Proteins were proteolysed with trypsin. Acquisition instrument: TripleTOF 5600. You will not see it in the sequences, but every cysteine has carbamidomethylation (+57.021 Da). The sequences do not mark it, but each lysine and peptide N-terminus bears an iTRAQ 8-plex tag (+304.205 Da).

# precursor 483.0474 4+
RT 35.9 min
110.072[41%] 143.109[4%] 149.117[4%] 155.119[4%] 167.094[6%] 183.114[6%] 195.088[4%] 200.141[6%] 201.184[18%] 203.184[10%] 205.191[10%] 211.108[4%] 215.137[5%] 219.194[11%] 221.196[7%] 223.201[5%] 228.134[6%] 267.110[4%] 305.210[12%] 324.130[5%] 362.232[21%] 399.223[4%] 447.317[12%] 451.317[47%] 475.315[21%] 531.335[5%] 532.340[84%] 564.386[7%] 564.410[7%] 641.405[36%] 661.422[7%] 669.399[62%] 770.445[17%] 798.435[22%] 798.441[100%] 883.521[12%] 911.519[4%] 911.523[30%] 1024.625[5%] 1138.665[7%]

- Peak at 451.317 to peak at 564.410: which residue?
  The difference is 113.093, which corresponds to leucine or isoleucine (L/I), residue mass 113.084.

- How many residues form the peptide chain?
  Peptide length = 12 residues.

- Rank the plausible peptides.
  GIGHEIININLK
Certainty: 99%

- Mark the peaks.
  451.32 y(1)
564.41 y(2)
362.23 b(1)
475.32 b(2)
532.34 b(3)
669.40 b(4)
798.44 b(5)
911.52 b(6)
1024.63 b(7)
1138.67 b(8)
661.42 y(3)-NH3
447.32 a(2)
641.41 a(4)
770.45 a(5)
167.09 internal GH-CO
195.09 internal GH
200.14 internal IN-CO
228.13 internal IN
267.11 internal HE
324.13 internal GHE
110.07 immonium H
305.21 intact tag

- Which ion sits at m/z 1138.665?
  At m/z 1138.665 the ion is b(8), which denotes the first 8 residues (GIGHEIIN), charge 1+.